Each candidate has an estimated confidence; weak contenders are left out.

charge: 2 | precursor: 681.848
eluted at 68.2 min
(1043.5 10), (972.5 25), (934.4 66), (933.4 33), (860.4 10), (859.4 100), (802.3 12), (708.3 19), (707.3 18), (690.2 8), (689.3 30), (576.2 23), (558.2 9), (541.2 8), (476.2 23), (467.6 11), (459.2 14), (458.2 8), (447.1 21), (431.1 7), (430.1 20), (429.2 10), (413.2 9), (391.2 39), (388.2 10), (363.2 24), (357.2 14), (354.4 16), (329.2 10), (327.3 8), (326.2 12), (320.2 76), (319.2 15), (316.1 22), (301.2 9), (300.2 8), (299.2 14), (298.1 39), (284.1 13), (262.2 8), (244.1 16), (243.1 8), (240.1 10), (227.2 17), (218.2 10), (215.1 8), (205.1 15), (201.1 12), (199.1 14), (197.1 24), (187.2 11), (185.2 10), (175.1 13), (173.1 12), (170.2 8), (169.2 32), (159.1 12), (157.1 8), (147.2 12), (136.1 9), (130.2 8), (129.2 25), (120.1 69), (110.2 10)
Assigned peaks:
- 147.2: y1 +K
- 262.2: y2 +D
- 319.2: y3 +G
- 447.1: y4 +Q
- 576.2: y5 +E
- 689.3: y6 +L
- 802.3: y7 +L
- 859.4: y8 +G
- 972.5: y9 +I
- 1043.5: y10 +A
- 205.1: b2 +FG
- 320.2: b3 +D
- 391.2: b4 +A
- 129.2: y1-H2O
- 244.1: y2-H2O
- 301.2: y3-H2O
- 429.2: y4-H2O
- 558.2: y5-H2O
- 363.2: a4
- 476.2: a5
- 430.1: y4-NH3 or y8++
- 690.2: y6 isotope
- 860.4: y8 isotope
Match: FGDAIGLLEQGDK (confident, 99%)
Mods: none
Intensity explained: 45%
Bond coverage: 11 of 12
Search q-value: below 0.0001

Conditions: Material from Salmonella phage SPN3US was analysed. Conditions of this sample: material: cells; medium: M9CA medium with glucose. Proteins were cut into peptides with trypsin. The mass spectrometer used for acquisition was Orbitrap Fusion Lumos. MS2 resolution: low (0.5 m/z tolerance).